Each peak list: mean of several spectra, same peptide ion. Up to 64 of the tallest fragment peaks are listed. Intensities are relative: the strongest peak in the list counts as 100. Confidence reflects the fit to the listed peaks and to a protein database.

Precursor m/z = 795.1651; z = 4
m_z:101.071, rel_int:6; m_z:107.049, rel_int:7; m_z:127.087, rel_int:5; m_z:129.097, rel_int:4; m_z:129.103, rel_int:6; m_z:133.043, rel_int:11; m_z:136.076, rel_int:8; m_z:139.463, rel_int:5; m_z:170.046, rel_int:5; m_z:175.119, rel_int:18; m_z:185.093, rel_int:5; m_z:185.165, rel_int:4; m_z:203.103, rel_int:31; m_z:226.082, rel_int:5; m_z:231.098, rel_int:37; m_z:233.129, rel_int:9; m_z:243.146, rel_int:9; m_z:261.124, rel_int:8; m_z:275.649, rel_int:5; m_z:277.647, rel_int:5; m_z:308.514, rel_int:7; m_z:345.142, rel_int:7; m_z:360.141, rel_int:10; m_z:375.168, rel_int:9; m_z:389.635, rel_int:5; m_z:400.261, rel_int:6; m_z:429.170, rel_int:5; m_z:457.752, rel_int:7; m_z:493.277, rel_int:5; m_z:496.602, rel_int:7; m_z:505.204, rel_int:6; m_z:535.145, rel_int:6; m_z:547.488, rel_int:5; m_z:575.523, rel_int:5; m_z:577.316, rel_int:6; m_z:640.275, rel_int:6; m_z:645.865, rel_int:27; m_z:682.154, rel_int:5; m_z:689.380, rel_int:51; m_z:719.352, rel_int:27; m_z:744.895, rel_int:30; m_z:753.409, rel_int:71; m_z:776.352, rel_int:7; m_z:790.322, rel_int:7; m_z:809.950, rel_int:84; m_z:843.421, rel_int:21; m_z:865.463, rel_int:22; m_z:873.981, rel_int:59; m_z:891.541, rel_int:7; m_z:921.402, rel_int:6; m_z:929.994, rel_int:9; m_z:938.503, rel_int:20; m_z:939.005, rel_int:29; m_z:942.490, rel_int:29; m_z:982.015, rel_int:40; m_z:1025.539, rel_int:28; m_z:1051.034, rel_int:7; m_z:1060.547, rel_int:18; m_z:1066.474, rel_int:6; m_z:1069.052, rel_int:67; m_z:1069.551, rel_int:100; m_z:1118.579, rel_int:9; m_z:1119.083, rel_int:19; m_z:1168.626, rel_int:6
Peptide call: TEELNKQVVSSSEQLQSYQAEIIELRR [99%]
Molecular formula: C135H225N39O49; Share of listed intensity explained: 78%; Bonds covered: 15 of 26; Order taken from the database: T1-E2, L4-Q7, Y18-E21, I22-R26
Annotation: 101.071 is immonium Q | 136.076 is immonium Y | 175.119 is y1 | 203.103 is a2 | 231.098 is b2 | 243.146 is internal NK | 345.142 is internal SEQ | 360.141 is b3 | 400.261 is y6++ | 645.865 is y10++ | 689.380 is y11++ | 744.895 is y12-NH3++ | 753.409 is y12++ | 809.950 is y13++ | 843.421 is b7 | 865.463 is y14-NH3++ | 873.981 is y14++ | 929.994 is y15-NH3++ | 938.503 is y15++ | 939.005 is y15++ isotope | 942.490 is b8 | 982.015 is y16++ | 1025.539 is y17++ | 1060.547 is y18-NH3++ | 1069.052 is y18++ | 1069.551 is y18++ isotope | 1118.579 is y19++ | 1119.083 is y19++ isotope

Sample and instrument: The sample comes from Homo sapiens. Peptide fragmentation: HCD.